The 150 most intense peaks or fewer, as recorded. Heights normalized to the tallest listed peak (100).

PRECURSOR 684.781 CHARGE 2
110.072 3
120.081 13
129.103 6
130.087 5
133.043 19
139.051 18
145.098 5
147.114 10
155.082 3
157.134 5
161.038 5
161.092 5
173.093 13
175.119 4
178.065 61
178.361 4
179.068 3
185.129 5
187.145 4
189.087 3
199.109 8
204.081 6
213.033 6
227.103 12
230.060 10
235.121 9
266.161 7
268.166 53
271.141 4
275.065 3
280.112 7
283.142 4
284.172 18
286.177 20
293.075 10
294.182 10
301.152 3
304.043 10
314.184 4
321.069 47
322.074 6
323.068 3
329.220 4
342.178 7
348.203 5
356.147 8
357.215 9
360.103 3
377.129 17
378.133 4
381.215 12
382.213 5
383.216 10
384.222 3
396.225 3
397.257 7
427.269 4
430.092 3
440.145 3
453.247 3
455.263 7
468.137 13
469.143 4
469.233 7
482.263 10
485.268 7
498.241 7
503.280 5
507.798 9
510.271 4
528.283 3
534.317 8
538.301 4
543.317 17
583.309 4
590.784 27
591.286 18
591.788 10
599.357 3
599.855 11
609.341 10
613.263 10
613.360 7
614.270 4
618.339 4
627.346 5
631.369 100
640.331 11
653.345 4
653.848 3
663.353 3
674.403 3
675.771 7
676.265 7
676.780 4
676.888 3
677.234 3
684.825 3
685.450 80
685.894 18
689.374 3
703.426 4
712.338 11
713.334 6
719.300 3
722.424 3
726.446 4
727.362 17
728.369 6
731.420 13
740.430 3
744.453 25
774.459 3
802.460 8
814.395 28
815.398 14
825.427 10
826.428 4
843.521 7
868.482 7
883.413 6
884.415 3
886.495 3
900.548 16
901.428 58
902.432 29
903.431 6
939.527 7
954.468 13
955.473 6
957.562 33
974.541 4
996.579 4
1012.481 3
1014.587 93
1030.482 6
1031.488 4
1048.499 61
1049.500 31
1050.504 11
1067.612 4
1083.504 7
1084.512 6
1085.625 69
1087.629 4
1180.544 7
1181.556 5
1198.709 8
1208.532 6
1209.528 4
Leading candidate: C(cam)C(cam)FSSSGTTSFK
Confidence in the match: confident
Molecular formula: C56H85N15O21S2 | Cleavages seen: 11 of 11 | Taxon: Homo sapiens | Stretches of unproven order: none
Annotated peaks: 147.11 y1 | 294.18 y2 | 381.22 y3 | 482.26 y4 | 583.31 y5 | 640.33 y6 | 727.36 y7 | 814.40 y8 | 901.43 y9 | 1048.50 y10 | 1208.53 y11 | 321.07 b2 | 468.14 b3 | 129.10 y1-H2O | 130.09 y1-NH3 | 883.41 y9-H2O | 1030.48 y10-H2O | 133.04 a1 | 293.08 a2 | 440.15 a3 | 675.77 precursor-H2O^2 | 676.27 precursor-NH3^2 | 120.08 F immonium | 322.07 b2 iso1 | 469.14 b3 iso1 | 728.37 y7 iso1 | 815.40 y8 iso1 | 884.42 y9-H2O iso1 | 902.43 y9 iso1 | 903.43 y9 iso2 | 1031.49 y10-H2O iso1 | 1049.50 y10 iso1 | 1050.50 y10 iso2 | 1209.53 y11 iso1

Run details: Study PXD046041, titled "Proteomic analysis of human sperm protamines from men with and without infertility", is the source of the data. Taxonomy: Homo sapiens. The sample: material: sperm; extract: acid-extracted protamines, gel bands of protamine 1 and 2. The protease used was trypsin. Analysis was carried out on Orbitrap Fusion Lumos.